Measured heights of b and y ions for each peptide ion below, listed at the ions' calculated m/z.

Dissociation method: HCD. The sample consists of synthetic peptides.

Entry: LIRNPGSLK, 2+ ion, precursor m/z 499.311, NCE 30
147.1128 (100) y(1)
227.1754 (6) b(2)
260.1969 (37) y(2)
326.2005 (6) b(6)(2+)
369.7165 (15) b(7)(2+)
383.2765 (12) b(3)
386.2272 (5) y(7)(2+)
404.2504 (2) y(4)
426.2585 (5) b(8)(2+)
442.7693 (12) y(8)(2+)
497.3195 (25) b(4)
501.3031 (23) y(5)
615.3461 (10) y(6)
651.3937 (26) b(6)
738.4257 (94) b(7)
771.4471 (24) y(7)
851.5098 (93) b(8)
884.5312 (5) y(8)

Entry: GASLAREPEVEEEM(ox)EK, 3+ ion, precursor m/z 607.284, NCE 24
129.0659 (14) b(2)
147.1128 (3) y(1)
216.0979 (16) b(3)
329.1819 (3) b(4)
391.7114 (2) b(8)(2+)
405.6629 (4) y(6)(2+)
423.1908 (7) y(3)
455.1971 (14) y(7)(2+)
456.2327 (12) b(9)(2+)
505.7669 (10) b(10)(2+)
552.2334 (11) y(4)
556.3202 (2) b(6)
568.2448 (11) y(9)(2+)
570.2882 (2) b(11)(2+)
681.2760 (29) y(5)
685.3628 (10) b(7)
710.8167 (18) y(11)(2+)
746.3352 (100) y(12)(2+)
802.8773 (34) y(13)(2+)
810.3186 (46) y(6)
846.3932 (88) y(14)(2+)
909.3870 (22) y(7)
911.4581 (24) b(9)
1010.5266 (9) b(10)